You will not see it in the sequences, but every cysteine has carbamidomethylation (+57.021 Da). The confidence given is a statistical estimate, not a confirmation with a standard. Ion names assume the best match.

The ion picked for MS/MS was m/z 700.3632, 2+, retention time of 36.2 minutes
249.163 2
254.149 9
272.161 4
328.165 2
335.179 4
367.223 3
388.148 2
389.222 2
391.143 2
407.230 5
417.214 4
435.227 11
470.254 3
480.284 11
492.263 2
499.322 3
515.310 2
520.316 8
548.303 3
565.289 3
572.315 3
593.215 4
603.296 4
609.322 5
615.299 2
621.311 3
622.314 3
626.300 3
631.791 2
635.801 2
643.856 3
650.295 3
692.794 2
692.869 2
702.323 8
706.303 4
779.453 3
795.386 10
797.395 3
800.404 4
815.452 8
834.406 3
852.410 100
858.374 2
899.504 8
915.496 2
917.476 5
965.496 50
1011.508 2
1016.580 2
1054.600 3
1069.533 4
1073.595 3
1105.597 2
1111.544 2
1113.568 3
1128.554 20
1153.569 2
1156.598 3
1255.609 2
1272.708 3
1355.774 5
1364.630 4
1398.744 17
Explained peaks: 480.284 -> y4; 609.322 -> y5; 795.386 -> y7; 852.410 -> y8; 965.496 -> y9; 1128.554 -> y10; 272.161 -> b3; 435.227 -> b4; 548.303 -> b5; 834.406 -> y8-18; 1111.544 -> y10-17; 254.149 -> b3-18; 417.214 -> b4-18; 407.230 -> a4; 520.316 -> a5
Putative peptide: ASLYLGGEEYGIK
Confidence: almost certain, 99%
Close rivals: none close
PTMs: none | Elemental formula: C64H98N14O21 | Precursor error: +6.2 ppm | Backbone bonds with an ion: 6 of 12

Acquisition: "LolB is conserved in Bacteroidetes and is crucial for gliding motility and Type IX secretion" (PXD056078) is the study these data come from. Sample: Flavobacterium johnsoniae. Proteins were cut into peptides with trypsin. Spectrometer: timsTOF Pro.